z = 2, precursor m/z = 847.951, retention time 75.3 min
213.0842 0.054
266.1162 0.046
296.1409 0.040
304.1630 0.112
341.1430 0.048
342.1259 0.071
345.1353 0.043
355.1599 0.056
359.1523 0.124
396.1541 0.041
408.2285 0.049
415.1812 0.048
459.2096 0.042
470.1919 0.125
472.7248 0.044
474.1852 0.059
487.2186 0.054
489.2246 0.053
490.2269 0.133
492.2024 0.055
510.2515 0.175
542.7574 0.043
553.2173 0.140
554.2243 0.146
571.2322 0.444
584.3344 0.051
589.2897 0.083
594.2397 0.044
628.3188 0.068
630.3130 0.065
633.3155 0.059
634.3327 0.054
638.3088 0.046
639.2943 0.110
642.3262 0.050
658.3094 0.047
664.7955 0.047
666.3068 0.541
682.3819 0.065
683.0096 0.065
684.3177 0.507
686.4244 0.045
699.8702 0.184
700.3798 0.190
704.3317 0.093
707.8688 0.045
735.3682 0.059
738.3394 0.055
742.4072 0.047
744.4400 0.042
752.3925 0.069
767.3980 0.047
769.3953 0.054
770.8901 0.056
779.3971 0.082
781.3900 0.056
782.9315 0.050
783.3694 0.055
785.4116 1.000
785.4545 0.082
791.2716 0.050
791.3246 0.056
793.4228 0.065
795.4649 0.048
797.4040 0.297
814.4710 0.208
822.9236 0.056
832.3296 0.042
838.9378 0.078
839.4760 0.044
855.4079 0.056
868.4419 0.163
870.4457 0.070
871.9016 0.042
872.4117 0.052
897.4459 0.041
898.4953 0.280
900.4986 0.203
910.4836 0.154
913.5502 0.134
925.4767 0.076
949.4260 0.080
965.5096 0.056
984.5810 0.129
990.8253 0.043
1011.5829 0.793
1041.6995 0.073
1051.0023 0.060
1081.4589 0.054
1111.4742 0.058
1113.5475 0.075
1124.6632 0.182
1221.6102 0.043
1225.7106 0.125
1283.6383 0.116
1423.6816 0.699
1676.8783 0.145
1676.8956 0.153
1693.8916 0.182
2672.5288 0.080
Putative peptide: DPEQTIILPVVADER
Confidence in the match: high
Also possible: none close
Modifications: none; Monoisotopic mass: 1693.8887 Da; Share of listed intensity explained: 47%; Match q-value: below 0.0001; Neutral mass: 1693.887 Da; Stretches of unproven order: D1-P2, P9-V10, A12-D13, E14-R15
Interpreted peaks: b2 213.0842, y2 304.1630, internal-EQT-H2O 341.1430, b3 342.1259, internal-PEQ 355.1599, internal-EQT 359.1523, internal-VADE 415.1812, b4 470.1919, y4 490.2269, b5-H2O 553.2173, b5 571.2322, y5 589.2897, b6-H2O 666.3068, b6 684.3177, y7-H2O 767.3980, b7-H2O 779.3971, y7 785.4116, b7 797.4040, p-H2O(2+) 838.9378, y8 898.4953, b8 910.4836, y9 1011.5829, y10 1124.6632, y11 1225.7106

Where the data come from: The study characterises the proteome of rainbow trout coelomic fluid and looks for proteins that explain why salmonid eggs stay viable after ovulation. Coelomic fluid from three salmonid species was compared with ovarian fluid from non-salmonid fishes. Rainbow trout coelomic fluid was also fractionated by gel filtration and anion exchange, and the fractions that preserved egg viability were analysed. The sample was digested using trypsin. Instrument: timsTOF Pro.